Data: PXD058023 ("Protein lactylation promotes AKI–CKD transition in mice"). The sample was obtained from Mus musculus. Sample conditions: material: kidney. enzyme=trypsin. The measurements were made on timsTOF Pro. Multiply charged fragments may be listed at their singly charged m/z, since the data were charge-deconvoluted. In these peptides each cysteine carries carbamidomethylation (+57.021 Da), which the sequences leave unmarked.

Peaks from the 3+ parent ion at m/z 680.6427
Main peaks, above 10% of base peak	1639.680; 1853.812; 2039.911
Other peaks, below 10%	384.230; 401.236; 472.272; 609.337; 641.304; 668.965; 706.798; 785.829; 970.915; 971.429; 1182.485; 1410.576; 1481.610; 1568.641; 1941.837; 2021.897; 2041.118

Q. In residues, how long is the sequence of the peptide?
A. Its length is 17 residues.

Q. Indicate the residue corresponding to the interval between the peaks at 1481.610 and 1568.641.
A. The gap comes to 87.031. The residue that fits is serine (S), residue mass 87.032.

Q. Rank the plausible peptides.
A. VSK(hib)ASADLMSYCEEHAR (high)

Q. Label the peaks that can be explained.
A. {"2039.911": "precursor+", "1639.680": "y14+", "1853.812": "y15+", "1568.641": "y13+", "1481.610": "y12+", "1410.576": "y11+", "472.272": "b4+", "401.236": "b3+", "970.915": "y16++", "1182.485": "y9+", "641.304": "y5+"}

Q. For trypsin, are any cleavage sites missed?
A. No site was missed.

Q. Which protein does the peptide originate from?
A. Guanine nucleotide-binding protein G(I)/G(S)/G(O) subunit gamma-12 (Gng12, Q9DAS9), residues 32 to 48.

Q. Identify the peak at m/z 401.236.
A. The peak at m/z 401.236 is the ion b3+, which here means the first 3 residues (VSK), charge 1+.

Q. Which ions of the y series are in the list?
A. y5, y9, y11, y12, y13, y14, y15 and y16.